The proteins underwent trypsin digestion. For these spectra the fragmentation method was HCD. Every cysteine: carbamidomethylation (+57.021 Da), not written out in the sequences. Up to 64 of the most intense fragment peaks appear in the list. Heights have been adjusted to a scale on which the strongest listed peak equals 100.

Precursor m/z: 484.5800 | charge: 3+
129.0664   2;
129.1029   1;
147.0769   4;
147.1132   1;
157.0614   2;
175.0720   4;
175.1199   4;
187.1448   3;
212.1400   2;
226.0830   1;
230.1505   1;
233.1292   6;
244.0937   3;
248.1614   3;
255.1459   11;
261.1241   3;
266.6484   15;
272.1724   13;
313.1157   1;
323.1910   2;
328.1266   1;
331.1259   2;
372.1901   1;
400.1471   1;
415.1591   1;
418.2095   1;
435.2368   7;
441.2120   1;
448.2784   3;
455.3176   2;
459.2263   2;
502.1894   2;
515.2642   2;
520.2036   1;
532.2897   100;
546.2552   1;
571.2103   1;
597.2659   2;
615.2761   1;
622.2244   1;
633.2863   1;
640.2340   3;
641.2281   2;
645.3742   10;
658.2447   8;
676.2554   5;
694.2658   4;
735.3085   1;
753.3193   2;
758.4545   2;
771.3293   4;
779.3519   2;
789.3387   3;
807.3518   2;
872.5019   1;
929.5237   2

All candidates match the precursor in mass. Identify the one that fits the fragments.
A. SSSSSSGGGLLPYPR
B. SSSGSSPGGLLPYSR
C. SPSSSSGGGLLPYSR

A, peptide SSSSSSGGGLLPYPR. Matched b and y ions stand at 13 for A, 2 for B and 1 for C.

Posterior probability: 99%
Fragment annotation: 175.1199 (y1 +R), 272.1724 (y2 +P), 435.2368 (y3 +Y), 532.2897 (y4 +P), 266.6484 (y4++), 645.3742 (y5 +L), 323.1910 (y5++), 758.4545 (y6 +L), 872.5019 (y8 +GG), 929.5237 (y9 +G), 175.0720 (b2 +SS), 694.2658 (b9), 807.3518 (b10 +L), 255.1459 (y2-NH3), 418.2095 (y3-NH3), 515.2642 (y4-NH3), 157.0614 (b2-H2O), 244.0937 (b3-H2O), 331.1259 (b4-H2O), 676.2554 (b9-H2O), 789.3387 (b10-H2O), 147.0769 (a2), 779.3519 (a10), 233.1292 (int PY-CO), 261.1241 (int PY)